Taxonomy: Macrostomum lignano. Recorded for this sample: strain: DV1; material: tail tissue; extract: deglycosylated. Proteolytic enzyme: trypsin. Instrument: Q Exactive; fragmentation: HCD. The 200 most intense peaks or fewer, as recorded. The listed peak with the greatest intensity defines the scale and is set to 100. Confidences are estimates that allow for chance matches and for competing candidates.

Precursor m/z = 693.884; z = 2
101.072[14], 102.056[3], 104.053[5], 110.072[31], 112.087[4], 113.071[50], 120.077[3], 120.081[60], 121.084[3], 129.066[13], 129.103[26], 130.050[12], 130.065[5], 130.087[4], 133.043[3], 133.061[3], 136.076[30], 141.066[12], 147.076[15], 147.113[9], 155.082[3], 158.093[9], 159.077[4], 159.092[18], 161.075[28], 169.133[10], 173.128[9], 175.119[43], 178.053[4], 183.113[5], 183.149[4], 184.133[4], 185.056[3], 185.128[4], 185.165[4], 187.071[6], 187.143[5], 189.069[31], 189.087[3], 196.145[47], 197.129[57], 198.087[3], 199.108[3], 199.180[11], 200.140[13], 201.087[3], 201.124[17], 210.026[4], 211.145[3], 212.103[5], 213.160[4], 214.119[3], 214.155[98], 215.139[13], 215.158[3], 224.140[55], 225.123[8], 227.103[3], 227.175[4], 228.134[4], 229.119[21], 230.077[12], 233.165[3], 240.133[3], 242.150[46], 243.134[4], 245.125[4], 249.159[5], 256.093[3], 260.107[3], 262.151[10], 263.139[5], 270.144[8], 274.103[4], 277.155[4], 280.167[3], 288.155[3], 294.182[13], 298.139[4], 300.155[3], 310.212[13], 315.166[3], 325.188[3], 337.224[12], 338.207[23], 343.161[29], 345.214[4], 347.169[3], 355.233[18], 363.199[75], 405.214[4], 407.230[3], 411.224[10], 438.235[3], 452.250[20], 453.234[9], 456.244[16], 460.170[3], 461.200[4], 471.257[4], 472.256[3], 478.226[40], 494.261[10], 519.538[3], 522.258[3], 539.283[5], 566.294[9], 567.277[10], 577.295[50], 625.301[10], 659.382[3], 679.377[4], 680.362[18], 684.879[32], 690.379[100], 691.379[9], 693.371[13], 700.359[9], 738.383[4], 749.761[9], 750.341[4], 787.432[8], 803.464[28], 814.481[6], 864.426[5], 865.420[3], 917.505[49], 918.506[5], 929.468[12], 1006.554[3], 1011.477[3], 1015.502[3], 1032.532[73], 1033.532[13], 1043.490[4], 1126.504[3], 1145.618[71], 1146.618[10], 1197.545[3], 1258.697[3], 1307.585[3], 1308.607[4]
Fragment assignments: 175.119 y1; 262.151 y2; 363.199 y3; 478.226 y4; 577.295 y5; 690.379 y6; 803.464 y7; 917.505 y8; 1032.532 y9; 1145.618 y10; 1258.697 y11; 242.150 b2; 355.233 b3; 158.093 y1-NH3; 245.125 y2-NH3; 461.200 y4-NH3; 1015.502 y9-NH3; 224.140 b2-H2O; 225.123 b2-NH3; 337.224 b3-H2O; 338.207 b3-NH3; 452.250 b4-H2O; 453.234 b4-NH3; 566.294 b5-H2O; 567.277 b5-NH3; 679.377 b6-H2O; 680.362 b6-NH3; 1006.554 b9-H2O; 101.072 a1; 214.155 a2; 684.879 parent-H2O++; 185.165 internal-LV-CO; 189.087 internal-TS; 199.180 internal-LI-CO; 200.140 internal-NI-CO; 201.124 internal-ID-CO; 213.160 internal-LV; 227.175 internal-LI; 228.134 internal-NI; 229.119 internal-ID; 230.077 internal-DN; 343.161 internal-IDN; 456.244 internal-LIDN; 112.087 imm. R-NH3; 215.158 a2 iso1; 691.379 y6 iso1; 918.506 y8 iso1; 1033.532 y9 iso1; 1146.618 y10 iso1
Best match: QLIDNILVDTSR [0.99]
Monoisotopic mass: 1385.7514 Da; Explained intensity: 58%; Stretches of unproven order: none